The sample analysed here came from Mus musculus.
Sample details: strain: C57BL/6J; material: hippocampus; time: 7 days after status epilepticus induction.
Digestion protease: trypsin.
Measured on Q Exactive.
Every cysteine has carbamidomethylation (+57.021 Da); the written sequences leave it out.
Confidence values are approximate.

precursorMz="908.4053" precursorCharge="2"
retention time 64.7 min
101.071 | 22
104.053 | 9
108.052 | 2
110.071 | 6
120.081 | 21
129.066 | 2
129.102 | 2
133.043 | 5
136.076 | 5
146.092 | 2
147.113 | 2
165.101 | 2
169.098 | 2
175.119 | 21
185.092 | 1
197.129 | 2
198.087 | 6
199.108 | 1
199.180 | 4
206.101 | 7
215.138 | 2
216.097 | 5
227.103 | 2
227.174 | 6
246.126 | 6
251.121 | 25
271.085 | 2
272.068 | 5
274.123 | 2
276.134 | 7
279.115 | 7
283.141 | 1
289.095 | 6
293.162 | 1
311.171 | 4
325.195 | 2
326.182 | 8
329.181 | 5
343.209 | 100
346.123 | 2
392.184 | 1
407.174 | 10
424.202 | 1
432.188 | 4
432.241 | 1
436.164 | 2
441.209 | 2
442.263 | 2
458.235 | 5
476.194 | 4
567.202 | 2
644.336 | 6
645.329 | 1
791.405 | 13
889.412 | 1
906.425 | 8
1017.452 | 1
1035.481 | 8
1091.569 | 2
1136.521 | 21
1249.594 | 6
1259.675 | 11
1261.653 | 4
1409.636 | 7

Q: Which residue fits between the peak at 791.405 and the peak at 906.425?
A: Observed 115.020, residue mass 115.027, matched to aspartate (D).

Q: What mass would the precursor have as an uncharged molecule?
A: 1814.796 Da = 2 × (m/z − 1.00728).

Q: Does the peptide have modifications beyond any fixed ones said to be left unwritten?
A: None to report.

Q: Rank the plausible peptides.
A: MFQCITEDFSVDPAR (0.99)

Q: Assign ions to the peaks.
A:
mz,ion
175.119,y(1) +R
343.209,y(3) +PA
458.235,y(4) +D
644.336,y(6) +SV
791.405,y(7) +F
906.425,y(8) +D
1035.481,y(9) +E
1136.521,y(10) +T
1249.594,y(11) +I
1409.636,y(12) +C
279.115,b(2) +MF
407.174,b(3) +Q
567.202,b(4) +C
326.182,y(3)-NH3
441.209,y(4)-NH3
889.412,y(8)-NH3
251.121,a(2)
169.098,internal-PA
197.129,internal-IT-H2O
215.138,internal-IT
246.126,internal-CI-CO
274.123,internal-CI
276.134,internal-FQ
289.095,internal-QC
346.123,internal-TED
436.164,internal-FQC
101.071,immonium Q
104.053,immonium M
120.081,immonium F
133.043,immonium C(cam)

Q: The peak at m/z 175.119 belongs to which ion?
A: The peak at m/z 175.119 is the ion y(1), which here means the last residue (R), charge 1+.

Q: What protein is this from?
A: Chronophin (Pdxp, P60487), residues 214 to 228; the same sequence is also encoded elsewhere (other genes: 1).

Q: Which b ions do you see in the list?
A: b2, b3 and b4.

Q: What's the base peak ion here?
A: Ion: y(3). m/z: 343.209. Corresponds to the last 3 residues (PAR), charge 1+.